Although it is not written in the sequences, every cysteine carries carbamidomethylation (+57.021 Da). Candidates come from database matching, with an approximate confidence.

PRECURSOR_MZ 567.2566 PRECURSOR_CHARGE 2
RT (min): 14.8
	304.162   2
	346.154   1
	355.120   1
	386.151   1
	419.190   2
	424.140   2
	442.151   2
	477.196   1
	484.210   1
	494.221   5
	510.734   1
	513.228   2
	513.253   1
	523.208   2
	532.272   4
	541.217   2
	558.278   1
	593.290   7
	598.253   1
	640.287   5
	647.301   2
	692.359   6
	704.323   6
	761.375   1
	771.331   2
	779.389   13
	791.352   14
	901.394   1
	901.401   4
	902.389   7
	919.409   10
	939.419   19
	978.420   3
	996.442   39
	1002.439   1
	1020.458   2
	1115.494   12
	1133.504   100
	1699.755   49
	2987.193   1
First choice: HGCSVVMMGR, probability 0.99
Modified residues: only the fixed ones
Calculated mass: 1132.4940 Da
Backbone bonds with an ion: 7 of 9
Neutral mass: 1132.499 Da
Residues the ladder does not order: M8-R10
Assigned peaks: {"y3-NH3": 346.154, "b3": 355.120, "b4-H2O": 424.140, "b4": 442.151, "y4-NH3": 477.196, "y4": 494.221, "b5-H2O": 523.208, "b5": 541.217, "y5": 593.290, "b6": 640.287, "y6": 692.359, "y7-H2O": 761.375, "b7": 771.331, "y7": 779.389, "y8": 939.419, "y9": 996.442, "precursor": 1133.504}

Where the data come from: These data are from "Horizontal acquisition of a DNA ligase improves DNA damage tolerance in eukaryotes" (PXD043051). The sample is from Adineta vaga. Bdelloid rotifer Adineta vaga was exposed to X-ray radiation and its soluble proteome was compared with non-irradiated animals at several times after irradiation. The aim was to find proteins induced by ionizing radiation, such as a horizontally acquired DNA ligase. Conditions of this sample: material: whole animal soluble protein extract. Protease used: trypsin. Which instrument? timsTOF Pro.